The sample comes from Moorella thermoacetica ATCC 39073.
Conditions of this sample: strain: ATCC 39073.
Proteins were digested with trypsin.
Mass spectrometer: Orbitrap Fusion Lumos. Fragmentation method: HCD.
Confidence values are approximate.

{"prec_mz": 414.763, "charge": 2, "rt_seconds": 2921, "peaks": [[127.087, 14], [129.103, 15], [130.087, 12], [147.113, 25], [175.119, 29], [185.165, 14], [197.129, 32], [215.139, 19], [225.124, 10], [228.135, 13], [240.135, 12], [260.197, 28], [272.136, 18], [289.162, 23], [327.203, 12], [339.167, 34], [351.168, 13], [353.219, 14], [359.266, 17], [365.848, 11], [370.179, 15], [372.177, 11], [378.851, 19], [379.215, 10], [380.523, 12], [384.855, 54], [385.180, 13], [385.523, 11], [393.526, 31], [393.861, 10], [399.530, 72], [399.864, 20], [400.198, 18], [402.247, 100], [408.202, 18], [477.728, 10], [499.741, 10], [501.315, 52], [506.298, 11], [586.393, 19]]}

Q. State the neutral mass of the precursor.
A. Applying (m/z − 1.00728) × 2 yields 827.511 Da.

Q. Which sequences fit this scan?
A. ELNLVIK
Confidence: very strong

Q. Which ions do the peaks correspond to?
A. 129.10 is y1-H2O | 130.09 is y1-NH3 | 147.11 is y1 | 215.14 is a2 | 225.12 is b2-H2O | 260.20 is y2 | 339.17 is b3-H2O | 359.27 is y3 | 586.39 is y5

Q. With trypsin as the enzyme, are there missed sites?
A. Missed sites: 0.

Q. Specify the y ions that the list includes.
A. y1, y2, y3 and y5.

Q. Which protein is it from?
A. Translation initiation factor IF-2 (infB, Q2RJM5), residues 702 to 708 (other genes whose proteins hold it: 1).